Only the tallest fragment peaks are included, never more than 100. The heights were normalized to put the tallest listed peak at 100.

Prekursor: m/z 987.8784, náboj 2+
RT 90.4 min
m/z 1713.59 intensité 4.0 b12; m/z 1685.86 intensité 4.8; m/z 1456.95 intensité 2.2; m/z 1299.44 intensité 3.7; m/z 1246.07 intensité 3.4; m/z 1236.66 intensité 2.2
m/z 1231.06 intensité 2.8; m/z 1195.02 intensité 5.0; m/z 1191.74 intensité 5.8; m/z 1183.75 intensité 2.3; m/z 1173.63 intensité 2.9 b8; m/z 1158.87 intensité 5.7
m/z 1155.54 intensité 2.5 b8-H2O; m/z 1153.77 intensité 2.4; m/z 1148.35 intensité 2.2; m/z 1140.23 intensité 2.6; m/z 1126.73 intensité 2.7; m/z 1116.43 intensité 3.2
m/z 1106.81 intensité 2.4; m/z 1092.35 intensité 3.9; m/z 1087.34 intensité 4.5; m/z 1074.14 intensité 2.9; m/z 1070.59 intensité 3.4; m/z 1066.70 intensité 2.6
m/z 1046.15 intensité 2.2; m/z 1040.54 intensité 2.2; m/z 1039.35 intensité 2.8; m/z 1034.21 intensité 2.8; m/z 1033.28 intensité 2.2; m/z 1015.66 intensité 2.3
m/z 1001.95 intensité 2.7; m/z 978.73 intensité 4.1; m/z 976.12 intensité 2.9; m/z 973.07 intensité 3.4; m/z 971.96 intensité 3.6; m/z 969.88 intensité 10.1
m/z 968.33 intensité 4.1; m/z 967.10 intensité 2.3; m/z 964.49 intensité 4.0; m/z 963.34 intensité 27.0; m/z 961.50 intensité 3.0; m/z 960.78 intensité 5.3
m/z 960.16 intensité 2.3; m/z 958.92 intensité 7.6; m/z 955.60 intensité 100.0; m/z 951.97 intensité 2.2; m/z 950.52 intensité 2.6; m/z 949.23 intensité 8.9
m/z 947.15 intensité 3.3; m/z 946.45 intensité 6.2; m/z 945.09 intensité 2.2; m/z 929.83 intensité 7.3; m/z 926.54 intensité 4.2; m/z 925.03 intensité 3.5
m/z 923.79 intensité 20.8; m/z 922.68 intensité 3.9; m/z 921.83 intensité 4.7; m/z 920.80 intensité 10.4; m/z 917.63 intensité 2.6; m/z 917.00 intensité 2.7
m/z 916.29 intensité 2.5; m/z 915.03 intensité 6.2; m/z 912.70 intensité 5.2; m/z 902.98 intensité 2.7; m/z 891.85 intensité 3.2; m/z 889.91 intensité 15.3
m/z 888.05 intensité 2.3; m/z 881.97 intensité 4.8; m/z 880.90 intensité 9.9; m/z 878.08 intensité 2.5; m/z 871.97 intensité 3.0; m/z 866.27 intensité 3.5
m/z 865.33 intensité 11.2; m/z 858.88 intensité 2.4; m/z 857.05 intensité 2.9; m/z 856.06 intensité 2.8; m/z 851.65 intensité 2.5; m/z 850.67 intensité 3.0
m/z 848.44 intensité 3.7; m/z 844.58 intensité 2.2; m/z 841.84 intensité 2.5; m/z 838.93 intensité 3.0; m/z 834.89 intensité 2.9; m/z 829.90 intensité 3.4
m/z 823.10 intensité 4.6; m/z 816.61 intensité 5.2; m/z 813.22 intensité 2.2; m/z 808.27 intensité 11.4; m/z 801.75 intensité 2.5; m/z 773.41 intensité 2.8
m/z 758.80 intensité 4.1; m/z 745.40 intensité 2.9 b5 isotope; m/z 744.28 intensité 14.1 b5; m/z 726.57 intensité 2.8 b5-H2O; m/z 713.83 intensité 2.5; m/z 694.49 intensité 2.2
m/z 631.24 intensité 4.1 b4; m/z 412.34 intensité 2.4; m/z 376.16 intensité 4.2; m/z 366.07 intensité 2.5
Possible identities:
#1 (+229.16)-NSSLLS(+79.97)FDS(+79.97)EDENE (0.90)
PTMs: a TMT 6/10/11-plex tag on the N-terminus, phosphorylation on S6 and phosphorylation on S9; Mass error: +2.0 ppm; Intensity explained: 6%; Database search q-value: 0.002; Measured neutral mass: 1973.742 Da

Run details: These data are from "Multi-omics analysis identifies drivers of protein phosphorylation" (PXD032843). Taxonomy: Mus musculus. The study asks which genetic factors drive protein phosphorylation across genetically diverse mice. Heart, kidney and liver from one male and one female mouse of each of 58 Collaborative Cross strains were profiled for proteins, phosphopeptides and transcripts. Phosphorylation QTL were mapped and mediation analysis identified kinases and other regulators. Each run is a TMT multiplex of many mice. The sample: strain: Collaborative Cross strains (mixed in multiplex); material: liver; treatment: fasted 6 hours; extract: Fe-NTA phosphopeptide enrichment; multiplexed samples: male and female mice of 58 Collaborative Cross strains plus pooled reference. Cleaved with trypsin. Fragmentation technique: CID. Fragment m/z values are accurate only to about 0.5.